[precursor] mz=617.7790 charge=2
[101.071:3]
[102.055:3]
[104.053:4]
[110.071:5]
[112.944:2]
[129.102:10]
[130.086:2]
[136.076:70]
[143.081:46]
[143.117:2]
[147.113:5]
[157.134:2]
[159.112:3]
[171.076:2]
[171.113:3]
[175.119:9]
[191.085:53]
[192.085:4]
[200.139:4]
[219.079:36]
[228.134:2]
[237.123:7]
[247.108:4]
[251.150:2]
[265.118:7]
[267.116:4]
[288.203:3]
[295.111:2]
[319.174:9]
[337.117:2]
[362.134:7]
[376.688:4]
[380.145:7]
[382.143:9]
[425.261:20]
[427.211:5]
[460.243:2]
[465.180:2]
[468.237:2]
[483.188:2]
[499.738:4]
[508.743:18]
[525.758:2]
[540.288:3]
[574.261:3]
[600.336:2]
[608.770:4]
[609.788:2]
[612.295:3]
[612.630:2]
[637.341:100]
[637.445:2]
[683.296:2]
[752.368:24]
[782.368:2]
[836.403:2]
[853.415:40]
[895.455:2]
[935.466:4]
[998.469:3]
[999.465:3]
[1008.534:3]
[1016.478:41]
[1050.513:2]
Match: SMYTDPDHLR
P(correct): 99%
Chemical formula: C52H79N15O18S | Calculated monoisotopic mass: 1233.5448 Da | Error: -1.1 ppm | Intensity explained: 80% | Bond coverage: 9 of 9 | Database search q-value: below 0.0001 | Precursor neutral mass: 1233.543 Da
Explained peaks:
m/z 104.05: imm M
m/z 110.07: imm H
m/z 136.08: imm Y
m/z 175.12: y1
m/z 191.09: a2
m/z 219.08: b2
m/z 237.12: YT-CO internal
m/z 247.11: YT-H2O internal
m/z 251.15: HL internal
m/z 265.12: YT internal
m/z 267.12: MY-CO internal
m/z 288.20: y2
m/z 295.11: MY internal
m/z 319.17: y5 2+
m/z 362.13: YTD-H2O internal
m/z 376.69: y6 2+
m/z 380.15: YTD internal
m/z 382.14: b3
m/z 425.26: y3
m/z 427.21: y7 2+
m/z 465.18: b4-H2O
m/z 483.19: b4
m/z 499.74: y8-H2O 2+
m/z 508.74: y8 2+
m/z 540.29: y4
m/z 574.26: y9 2+
m/z 608.77: parent-H2O 2+
m/z 637.34: y5
m/z 752.37: y6
m/z 853.42: y7
m/z 998.47: y8-H2O
m/z 999.47: y8-H2O M+1
m/z 1016.48: y8

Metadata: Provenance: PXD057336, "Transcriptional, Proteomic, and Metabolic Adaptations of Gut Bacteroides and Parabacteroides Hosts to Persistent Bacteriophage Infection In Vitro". The digest was prepared with trypsin. Peptides were fragmented with HCD and the spectra were recorded on Orbitrap Exploris 480.